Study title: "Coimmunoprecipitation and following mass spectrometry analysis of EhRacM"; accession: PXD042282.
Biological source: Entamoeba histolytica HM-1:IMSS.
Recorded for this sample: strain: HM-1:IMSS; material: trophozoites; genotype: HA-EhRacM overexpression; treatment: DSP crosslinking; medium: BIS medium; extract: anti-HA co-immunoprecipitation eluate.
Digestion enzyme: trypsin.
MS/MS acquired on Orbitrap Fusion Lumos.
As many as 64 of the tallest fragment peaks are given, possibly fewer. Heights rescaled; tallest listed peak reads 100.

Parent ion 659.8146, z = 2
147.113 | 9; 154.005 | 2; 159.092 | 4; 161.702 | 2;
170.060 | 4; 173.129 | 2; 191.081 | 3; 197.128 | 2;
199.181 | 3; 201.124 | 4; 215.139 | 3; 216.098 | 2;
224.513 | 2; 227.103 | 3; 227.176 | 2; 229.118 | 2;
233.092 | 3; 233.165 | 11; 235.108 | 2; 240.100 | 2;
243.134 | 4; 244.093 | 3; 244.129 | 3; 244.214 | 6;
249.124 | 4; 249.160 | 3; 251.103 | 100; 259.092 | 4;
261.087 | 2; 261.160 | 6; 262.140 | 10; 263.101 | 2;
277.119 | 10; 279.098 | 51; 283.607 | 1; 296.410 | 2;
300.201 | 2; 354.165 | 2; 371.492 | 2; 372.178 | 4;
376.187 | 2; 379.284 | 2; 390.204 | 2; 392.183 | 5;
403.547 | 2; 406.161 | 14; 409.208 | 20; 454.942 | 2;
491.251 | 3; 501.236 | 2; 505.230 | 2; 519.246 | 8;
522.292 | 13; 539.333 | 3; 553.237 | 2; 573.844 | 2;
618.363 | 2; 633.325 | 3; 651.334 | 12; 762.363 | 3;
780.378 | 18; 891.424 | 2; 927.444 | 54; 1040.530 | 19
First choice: DYIFEELFDK (99%)
PTMs: none; Precursor mass error: +1.3 ppm; Backbone bonds with an ion: 8 of 9; Residues whose order the peaks leave open: D1-Y2
Labelled peaks: 251.103 a2, 927.444 y7, 279.098 b2, 409.208 y3, 1040.530 y8, 780.378 y6, 406.161 internal-FEE, 522.292 y4, 651.334 y5, 233.165 internal-IF-CO, 277.119 internal-FE, 262.140 y2, 147.113 y1, 519.246 internal-IFEE, 261.160 internal-IF, 392.183 b3, 259.092 internal-EE, 249.124 internal-FE-CO, 243.134 internal-EL, 372.178 internal-EEL, 215.139 internal-EL-CO, 762.363 y6-H2O, 633.325 y5-H2O, 244.129 y2-H2O, 354.165 internal-EEL-H2O, 261.087 b2-H2O, 505.230 internal-ELFD, 263.101 internal-FD, 235.108 internal-FD-CO, 376.187 internal-LFD, 390.204 internal-IFE